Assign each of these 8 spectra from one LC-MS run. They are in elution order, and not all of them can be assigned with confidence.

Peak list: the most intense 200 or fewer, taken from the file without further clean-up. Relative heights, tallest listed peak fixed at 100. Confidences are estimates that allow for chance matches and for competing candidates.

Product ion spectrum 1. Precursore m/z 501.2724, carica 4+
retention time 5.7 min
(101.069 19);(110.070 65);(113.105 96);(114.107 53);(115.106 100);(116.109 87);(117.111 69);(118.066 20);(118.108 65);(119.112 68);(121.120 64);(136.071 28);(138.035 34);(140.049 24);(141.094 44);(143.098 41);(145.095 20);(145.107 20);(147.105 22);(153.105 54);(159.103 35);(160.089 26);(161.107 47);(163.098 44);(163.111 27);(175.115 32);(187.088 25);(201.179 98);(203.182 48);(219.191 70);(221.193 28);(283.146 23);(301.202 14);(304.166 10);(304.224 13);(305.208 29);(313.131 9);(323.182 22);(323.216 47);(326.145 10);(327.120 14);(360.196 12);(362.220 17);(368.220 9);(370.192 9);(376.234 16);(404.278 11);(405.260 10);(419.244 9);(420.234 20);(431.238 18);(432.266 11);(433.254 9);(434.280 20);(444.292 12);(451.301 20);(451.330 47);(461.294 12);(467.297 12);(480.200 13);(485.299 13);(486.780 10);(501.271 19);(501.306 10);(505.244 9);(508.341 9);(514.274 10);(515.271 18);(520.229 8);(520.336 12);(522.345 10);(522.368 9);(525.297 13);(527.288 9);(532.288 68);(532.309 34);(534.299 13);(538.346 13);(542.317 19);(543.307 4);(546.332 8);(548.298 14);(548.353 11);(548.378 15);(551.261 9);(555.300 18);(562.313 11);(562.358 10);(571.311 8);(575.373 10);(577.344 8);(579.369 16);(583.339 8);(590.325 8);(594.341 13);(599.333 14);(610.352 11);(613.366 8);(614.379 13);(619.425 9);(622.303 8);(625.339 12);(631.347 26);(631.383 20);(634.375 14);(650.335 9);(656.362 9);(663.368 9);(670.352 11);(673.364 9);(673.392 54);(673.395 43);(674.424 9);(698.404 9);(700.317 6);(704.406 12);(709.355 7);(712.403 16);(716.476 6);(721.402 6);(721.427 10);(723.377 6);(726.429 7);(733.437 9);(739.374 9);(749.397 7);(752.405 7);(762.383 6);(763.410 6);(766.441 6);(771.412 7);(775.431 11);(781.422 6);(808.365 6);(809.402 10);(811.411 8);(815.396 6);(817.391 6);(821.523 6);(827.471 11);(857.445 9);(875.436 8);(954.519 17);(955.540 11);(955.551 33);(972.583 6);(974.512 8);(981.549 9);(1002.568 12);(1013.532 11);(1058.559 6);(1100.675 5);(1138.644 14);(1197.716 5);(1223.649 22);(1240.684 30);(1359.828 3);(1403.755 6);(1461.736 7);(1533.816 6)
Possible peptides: no reliable match

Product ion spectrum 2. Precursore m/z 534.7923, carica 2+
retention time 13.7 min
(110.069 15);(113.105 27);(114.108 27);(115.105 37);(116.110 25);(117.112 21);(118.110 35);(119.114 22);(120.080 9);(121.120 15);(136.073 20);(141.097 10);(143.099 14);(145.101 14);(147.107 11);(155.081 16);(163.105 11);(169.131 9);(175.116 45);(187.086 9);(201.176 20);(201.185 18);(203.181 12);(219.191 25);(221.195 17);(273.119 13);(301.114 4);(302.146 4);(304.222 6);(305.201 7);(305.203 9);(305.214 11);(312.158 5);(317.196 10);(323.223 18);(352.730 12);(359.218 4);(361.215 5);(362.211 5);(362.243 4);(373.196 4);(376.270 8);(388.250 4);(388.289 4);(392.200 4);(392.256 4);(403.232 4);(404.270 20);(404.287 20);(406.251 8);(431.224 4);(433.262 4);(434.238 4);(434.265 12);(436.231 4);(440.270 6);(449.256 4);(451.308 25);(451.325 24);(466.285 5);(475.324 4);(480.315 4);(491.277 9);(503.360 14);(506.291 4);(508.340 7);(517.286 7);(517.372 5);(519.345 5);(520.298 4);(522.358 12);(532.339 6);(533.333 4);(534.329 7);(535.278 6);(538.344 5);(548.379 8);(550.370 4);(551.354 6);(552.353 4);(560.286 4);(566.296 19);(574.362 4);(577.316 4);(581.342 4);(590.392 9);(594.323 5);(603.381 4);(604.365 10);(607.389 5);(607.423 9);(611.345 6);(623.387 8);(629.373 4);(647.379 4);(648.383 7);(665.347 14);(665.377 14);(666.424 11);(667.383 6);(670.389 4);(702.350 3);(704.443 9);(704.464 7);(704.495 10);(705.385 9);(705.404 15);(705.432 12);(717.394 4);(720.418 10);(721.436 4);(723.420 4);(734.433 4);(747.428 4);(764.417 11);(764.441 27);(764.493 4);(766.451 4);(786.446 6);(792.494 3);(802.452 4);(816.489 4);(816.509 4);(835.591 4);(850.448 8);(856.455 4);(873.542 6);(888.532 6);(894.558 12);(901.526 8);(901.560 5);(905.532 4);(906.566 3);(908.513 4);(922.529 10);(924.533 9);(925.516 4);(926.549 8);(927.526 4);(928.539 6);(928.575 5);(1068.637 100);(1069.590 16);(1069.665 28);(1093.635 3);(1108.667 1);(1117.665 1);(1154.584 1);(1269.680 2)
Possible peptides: no reliable match

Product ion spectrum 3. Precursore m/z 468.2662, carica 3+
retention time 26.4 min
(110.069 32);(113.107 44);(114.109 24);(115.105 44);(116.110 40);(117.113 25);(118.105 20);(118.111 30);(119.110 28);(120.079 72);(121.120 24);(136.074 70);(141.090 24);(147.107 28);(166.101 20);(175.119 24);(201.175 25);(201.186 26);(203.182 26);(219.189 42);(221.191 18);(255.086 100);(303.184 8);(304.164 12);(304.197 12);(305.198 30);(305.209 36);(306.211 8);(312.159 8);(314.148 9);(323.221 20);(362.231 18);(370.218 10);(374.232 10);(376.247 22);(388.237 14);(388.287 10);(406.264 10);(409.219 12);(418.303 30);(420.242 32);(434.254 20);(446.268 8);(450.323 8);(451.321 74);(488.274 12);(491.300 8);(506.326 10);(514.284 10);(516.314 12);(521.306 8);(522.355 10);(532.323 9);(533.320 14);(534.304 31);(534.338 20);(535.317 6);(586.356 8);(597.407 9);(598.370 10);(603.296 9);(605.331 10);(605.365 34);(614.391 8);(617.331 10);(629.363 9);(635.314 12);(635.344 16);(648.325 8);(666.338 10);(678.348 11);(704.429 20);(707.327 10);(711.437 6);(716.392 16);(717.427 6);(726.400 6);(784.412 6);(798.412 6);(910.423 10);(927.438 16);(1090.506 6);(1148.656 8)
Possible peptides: no peptide assigned

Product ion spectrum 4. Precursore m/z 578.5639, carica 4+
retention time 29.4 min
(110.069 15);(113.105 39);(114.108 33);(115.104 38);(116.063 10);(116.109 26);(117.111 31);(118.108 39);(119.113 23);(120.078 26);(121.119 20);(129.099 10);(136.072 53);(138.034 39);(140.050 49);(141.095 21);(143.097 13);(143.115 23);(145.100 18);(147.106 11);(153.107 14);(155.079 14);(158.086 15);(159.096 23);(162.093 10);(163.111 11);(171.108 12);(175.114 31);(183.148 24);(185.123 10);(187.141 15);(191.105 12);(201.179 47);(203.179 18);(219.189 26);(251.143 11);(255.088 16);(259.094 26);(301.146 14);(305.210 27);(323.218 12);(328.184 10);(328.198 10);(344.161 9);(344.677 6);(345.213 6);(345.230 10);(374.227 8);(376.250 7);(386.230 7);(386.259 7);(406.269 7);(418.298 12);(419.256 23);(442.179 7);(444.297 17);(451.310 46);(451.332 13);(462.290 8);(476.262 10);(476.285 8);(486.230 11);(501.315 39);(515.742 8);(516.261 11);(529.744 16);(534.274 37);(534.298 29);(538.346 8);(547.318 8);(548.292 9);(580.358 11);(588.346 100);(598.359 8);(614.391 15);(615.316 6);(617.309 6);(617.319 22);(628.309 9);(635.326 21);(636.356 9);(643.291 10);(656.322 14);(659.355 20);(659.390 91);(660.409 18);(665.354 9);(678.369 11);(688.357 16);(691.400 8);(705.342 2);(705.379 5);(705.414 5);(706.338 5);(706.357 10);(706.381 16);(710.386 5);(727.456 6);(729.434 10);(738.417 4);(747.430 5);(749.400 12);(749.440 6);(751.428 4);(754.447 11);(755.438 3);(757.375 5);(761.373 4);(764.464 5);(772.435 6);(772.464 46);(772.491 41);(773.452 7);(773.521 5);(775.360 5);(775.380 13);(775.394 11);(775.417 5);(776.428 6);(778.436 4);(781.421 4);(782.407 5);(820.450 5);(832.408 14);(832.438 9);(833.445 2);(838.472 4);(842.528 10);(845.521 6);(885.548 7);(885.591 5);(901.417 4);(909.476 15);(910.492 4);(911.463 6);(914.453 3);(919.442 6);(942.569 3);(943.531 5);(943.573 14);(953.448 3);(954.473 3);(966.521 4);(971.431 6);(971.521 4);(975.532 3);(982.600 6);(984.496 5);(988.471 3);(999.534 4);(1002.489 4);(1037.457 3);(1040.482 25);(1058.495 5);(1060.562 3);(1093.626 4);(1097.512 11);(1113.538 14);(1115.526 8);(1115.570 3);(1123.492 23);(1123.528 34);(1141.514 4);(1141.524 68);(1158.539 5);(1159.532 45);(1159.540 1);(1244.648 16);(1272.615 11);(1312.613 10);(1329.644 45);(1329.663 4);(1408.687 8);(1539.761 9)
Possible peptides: no peptide assigned

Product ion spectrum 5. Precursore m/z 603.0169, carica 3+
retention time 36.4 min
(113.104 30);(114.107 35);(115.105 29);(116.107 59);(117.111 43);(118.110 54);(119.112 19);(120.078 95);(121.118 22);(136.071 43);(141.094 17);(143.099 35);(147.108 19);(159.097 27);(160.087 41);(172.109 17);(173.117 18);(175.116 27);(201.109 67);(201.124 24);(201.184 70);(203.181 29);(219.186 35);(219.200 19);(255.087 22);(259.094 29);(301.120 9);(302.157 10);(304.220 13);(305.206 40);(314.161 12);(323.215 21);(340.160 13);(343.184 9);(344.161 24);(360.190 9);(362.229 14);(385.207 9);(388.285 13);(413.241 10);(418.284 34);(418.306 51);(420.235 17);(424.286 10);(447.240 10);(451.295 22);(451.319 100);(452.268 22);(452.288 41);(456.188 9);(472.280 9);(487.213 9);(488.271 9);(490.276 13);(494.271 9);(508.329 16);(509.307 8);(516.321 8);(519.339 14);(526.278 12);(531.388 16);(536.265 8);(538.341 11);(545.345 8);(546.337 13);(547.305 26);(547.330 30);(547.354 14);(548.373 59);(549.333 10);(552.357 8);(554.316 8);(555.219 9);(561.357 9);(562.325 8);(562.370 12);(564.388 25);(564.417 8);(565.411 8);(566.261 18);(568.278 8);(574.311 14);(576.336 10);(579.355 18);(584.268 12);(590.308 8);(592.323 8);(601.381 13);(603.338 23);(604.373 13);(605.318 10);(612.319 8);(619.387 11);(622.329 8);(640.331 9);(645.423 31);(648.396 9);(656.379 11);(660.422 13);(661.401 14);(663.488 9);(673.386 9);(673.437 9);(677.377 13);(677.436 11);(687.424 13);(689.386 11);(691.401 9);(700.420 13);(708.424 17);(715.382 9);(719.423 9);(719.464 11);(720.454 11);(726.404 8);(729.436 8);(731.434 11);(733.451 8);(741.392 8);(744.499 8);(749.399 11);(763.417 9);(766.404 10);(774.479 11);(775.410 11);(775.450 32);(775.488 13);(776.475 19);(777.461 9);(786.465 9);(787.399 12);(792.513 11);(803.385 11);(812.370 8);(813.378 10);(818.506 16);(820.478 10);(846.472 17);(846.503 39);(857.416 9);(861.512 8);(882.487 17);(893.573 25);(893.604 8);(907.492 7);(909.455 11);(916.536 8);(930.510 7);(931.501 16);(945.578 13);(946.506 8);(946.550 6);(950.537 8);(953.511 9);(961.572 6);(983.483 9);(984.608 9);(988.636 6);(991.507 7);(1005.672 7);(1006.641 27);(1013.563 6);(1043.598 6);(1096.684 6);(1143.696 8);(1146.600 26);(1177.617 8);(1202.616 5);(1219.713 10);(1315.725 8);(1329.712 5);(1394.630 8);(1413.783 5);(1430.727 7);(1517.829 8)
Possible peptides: {"[+304.2054]-ELLC[+57.0215]ARDPPK[+304.2054]": "35%", "none of these": "65%"}
Fragment assignments:
451.32 → y1+ +K[+304.2054]
548.37 → y2+ +P
645.42 → y3+ +P
323.22 → y3++
916.54 → y5+ +RD
574.31 → y7++ +C[+57.0215]A
547.33 → b2+ +[+304.2054]-EL
660.42 → b3+ +L
519.34 → a2+
113.10 → reporter ion
114.11 → reporter ion
115.11 → reporter ion
116.11 → reporter ion
117.11 → reporter ion
118.11 → reporter ion
119.11 → reporter ion
121.12 → reporter ion

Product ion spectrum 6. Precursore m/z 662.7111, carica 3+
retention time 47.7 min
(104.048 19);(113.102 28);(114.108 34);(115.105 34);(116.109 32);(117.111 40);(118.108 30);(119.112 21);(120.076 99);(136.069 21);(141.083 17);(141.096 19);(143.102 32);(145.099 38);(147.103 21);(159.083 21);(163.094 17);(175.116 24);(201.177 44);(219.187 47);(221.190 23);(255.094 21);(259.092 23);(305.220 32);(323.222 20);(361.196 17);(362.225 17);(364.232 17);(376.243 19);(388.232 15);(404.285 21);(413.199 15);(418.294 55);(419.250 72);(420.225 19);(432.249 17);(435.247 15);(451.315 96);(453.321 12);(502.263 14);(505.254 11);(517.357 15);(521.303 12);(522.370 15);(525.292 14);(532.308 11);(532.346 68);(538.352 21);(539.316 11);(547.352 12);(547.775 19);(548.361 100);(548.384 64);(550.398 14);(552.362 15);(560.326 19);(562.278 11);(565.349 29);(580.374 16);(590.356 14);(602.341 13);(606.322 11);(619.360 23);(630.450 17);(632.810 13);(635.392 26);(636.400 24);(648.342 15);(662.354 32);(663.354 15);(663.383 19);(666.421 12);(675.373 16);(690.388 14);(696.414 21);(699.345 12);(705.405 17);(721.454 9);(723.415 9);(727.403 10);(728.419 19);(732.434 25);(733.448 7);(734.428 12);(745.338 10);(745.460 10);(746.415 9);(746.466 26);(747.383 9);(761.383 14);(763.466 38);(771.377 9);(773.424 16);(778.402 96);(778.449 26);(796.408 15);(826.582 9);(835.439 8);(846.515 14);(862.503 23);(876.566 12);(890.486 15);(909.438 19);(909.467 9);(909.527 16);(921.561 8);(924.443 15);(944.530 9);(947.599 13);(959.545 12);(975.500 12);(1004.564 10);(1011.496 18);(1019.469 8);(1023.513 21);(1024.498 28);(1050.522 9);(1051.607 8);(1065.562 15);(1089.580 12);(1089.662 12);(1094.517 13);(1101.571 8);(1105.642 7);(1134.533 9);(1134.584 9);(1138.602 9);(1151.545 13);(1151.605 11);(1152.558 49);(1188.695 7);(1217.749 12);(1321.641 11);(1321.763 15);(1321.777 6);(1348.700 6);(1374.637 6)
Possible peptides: no peptide assigned

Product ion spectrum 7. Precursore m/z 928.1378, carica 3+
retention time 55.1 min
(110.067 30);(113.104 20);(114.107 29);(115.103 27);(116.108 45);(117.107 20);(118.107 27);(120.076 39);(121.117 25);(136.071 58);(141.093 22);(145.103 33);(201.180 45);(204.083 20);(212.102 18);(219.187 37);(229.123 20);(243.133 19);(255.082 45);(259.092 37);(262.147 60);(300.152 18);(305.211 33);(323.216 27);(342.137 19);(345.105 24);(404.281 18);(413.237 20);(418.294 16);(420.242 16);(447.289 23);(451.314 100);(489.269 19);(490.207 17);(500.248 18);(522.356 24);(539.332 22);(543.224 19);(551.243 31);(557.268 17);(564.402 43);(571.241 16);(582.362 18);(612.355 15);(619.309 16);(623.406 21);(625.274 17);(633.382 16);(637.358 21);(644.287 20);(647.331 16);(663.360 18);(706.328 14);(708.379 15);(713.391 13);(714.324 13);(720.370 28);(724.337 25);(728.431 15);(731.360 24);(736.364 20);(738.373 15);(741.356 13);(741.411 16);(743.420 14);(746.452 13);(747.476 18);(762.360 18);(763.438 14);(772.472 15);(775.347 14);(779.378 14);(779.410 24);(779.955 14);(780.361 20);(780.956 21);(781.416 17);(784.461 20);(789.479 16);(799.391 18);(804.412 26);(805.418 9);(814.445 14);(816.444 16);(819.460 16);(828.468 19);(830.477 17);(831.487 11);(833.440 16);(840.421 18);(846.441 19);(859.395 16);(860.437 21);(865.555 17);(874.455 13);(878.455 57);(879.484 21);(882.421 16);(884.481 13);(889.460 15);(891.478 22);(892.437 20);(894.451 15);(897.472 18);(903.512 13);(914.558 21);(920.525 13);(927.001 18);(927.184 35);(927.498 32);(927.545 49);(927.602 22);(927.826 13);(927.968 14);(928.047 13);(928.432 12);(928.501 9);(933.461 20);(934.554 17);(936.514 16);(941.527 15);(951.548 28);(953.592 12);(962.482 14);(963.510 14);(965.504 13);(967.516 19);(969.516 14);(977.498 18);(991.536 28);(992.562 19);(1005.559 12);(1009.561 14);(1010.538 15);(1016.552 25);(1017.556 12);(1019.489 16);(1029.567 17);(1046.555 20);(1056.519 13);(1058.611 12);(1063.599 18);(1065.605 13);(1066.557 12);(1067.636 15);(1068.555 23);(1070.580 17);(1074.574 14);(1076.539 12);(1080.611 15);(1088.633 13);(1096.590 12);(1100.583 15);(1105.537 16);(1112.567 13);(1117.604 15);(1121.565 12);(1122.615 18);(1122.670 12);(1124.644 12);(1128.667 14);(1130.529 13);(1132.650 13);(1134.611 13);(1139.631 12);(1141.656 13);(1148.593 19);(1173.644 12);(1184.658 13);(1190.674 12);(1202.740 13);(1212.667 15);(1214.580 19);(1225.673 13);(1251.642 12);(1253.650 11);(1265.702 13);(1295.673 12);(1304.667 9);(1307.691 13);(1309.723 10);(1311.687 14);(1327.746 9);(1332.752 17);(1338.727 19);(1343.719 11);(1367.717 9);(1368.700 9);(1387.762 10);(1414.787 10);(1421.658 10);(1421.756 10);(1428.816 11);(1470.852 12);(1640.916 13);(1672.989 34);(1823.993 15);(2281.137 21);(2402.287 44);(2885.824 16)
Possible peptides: none found

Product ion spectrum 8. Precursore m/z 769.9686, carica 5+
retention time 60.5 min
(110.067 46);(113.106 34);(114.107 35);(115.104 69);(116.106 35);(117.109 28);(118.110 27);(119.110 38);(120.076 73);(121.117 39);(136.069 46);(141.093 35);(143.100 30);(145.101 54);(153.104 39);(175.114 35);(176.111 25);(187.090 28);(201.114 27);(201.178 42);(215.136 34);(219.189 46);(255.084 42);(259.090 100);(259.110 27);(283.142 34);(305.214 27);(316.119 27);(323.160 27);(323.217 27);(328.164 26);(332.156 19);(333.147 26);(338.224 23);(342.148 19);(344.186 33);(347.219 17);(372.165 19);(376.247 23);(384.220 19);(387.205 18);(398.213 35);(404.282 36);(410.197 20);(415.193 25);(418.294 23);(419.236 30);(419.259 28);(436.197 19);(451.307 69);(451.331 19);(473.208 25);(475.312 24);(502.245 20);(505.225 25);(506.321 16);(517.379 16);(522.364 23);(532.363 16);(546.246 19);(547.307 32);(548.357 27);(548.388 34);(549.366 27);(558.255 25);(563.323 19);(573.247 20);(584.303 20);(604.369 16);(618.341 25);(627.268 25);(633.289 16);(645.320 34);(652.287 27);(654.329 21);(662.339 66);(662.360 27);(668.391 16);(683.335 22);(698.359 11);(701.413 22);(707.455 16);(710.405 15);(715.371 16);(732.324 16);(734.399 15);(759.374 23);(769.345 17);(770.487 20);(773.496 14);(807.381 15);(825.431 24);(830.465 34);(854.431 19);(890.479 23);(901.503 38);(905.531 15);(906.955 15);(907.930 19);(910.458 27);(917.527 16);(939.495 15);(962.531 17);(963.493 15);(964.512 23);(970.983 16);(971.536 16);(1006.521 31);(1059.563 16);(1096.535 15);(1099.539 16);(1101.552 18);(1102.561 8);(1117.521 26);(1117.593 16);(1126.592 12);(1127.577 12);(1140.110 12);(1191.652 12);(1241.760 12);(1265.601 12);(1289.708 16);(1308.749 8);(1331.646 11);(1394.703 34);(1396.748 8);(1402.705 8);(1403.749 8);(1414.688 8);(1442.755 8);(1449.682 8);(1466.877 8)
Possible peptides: not identified

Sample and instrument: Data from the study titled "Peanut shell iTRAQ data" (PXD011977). Taxonomy: Arachis hypogaea. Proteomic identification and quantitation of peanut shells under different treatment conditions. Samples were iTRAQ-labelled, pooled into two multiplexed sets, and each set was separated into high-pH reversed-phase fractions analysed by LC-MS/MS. Recorded for this sample: run type: fraction series; material: shell; extract: high-pH reversed-phase peptide fraction; itraq channels: mixed treatment conditions. Peptides were generated by digestion with trypsin. Acquisition was done on TripleTOF 5600.